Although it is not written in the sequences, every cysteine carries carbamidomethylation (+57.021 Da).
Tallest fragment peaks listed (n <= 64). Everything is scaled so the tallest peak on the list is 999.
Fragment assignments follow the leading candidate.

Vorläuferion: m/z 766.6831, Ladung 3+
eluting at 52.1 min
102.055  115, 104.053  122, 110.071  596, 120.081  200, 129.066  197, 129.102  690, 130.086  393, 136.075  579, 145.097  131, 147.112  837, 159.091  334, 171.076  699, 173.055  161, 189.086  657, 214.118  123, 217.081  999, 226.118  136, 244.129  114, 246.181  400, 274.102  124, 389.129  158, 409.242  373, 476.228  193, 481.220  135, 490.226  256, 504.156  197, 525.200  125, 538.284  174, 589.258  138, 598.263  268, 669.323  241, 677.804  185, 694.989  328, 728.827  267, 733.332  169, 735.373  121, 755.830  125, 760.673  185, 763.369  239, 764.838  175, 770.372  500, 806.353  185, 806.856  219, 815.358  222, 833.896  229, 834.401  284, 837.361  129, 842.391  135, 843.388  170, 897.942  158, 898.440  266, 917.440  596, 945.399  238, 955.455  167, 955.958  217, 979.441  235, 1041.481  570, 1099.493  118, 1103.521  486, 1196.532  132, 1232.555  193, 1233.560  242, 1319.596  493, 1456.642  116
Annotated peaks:
* 102.055 = immonium E
* 104.053 = immonium M
* 110.071 = immonium H
* 120.081 = immonium F
* 129.102 = y1-H2O
* 130.086 = y1-NH3
* 136.075 = immonium Y
* 147.112 = y1
* 159.091 = immonium W
* 173.055 = DG internal
* 189.086 = a2
* 217.081 = b2
* 244.129 = DK internal
* 246.181 = y2
* 274.102 = b3
* 389.129 = b4
* 409.242 = y3
* 481.220 = b9-H2O++
* 490.226 = b9++
* 504.156 = b5
* 525.200 = TMEY internal
* 538.284 = y4
* 589.258 = b11-H2O++
* 598.263 = b11++
* 669.323 = y5
* 728.827 = y11++
* 755.830 = b13-H2O++
* 760.673 = p-H2O+++
* 764.838 = b13++
* 770.372 = y6
* 806.353 = b14-H2O++
* 806.856 = b14-NH3++
* 815.358 = b14++
* 833.896 = y13++
* 834.401 = y13++ 13C
* 842.391 = b8
* 897.942 = y14++
* 898.440 = y14++ 13C
* 917.440 = y7
* 945.399 = b16++
* 955.455 = y15++
* 955.958 = y15++ 13C
* 979.441 = b9
* 1041.481 = y17++
* 1103.521 = y8
* 1232.555 = y9
* 1233.560 = y9 13C
* 1319.596 = y10
* 1456.642 = y11
Best candidate: TDGDDKPIHSEWFTMEYVK
Confidence: almost certain
Modified residues: none
Elemental formula: C103H148N24O34S
Precursor error: -1.6 ppm
Matched intensity: 83%
Cleavages seen: 16 of 18
Precursor neutral mass: 2297.027 Da
Residues whose order the peaks leave open: T1-D2, P7-I8

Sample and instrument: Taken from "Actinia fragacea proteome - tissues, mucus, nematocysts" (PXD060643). This one is from Actinia fragacea. The sample: extract: SDT buffer protein extract, trypsin digest. Protein cleavage by trypsin. MS instrument: Q Exactive HF.